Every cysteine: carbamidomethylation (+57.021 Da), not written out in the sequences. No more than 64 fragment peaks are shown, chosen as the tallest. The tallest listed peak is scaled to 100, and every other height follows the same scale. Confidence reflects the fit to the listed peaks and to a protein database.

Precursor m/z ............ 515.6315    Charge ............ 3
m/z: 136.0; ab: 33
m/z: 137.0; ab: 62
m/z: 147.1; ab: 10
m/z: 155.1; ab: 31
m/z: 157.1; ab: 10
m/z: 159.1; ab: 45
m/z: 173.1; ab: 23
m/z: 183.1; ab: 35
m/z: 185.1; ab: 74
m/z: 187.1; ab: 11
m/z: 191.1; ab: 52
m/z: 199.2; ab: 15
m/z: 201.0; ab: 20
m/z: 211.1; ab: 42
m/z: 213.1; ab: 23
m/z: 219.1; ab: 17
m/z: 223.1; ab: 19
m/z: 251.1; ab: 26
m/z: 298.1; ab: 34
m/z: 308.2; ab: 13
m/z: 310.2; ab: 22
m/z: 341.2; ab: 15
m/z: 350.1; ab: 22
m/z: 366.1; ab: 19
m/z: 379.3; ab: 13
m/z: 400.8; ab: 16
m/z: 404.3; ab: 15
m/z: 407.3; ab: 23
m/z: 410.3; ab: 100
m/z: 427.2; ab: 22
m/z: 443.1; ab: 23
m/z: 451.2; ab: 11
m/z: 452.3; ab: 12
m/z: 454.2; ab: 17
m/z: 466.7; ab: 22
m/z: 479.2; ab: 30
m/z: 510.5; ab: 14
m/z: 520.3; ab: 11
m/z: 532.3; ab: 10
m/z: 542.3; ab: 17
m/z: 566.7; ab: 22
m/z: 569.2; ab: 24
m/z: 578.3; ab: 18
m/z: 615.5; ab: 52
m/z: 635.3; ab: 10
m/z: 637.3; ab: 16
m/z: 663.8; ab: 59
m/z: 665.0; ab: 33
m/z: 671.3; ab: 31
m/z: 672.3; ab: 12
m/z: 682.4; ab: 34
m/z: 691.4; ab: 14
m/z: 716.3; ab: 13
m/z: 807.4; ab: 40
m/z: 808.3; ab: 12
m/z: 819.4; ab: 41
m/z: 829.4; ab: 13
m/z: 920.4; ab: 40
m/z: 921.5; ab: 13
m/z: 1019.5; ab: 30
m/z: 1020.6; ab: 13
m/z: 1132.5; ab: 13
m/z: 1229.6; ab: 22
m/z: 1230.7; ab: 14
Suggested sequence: FAPPLVIK[Label:13C(6)15N(2)]EDELR[Label:13C(6)15N(4)] 0.99
PTMs: a heavy SILAC label on K8 and a heavy SILAC label on R13
Monoisotopic mass: 1543.8729 Da
Mass error: -0.1 ppm
Bond coverage: 12 of 12
Source protein: Ornithine aminotransferase, mitochondrial (OAT, P04181)
Residues: 414-426
Protein's organism: Homo sapiens
Residues whose order the peaks leave open: none
Matched peaks:
  185.1 y(1)
  191.1 a(2)
  201.0 b(2)-H2O
  219.1 b(2)
  298.1 y(2)
  404.3 y(6)++
  427.2 y(3)
  443.1 y(11)+++
  466.7 y(12)+++
  510.5 y(8)++
  542.3 y(4)
  566.7 y(9)++
  615.5 y(10)++
  663.8 y(11)++
  671.3 y(5)
  672.3 y(5) isotope
  807.4 y(6)
  808.3 y(6) isotope
  920.4 y(7)
  921.5 y(7) isotope
  1019.5 y(8)
  1020.6 y(8) isotope
  1132.5 y(9)
  1229.6 y(10) or b(11)-H2O

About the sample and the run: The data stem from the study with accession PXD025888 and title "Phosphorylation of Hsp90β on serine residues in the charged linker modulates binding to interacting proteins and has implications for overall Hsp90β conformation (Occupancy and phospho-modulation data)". The sample material stems from Homo sapiens. Mass spectrometer: Orbitrap Fusion. Fragment m/z values are accurate only to about 0.5.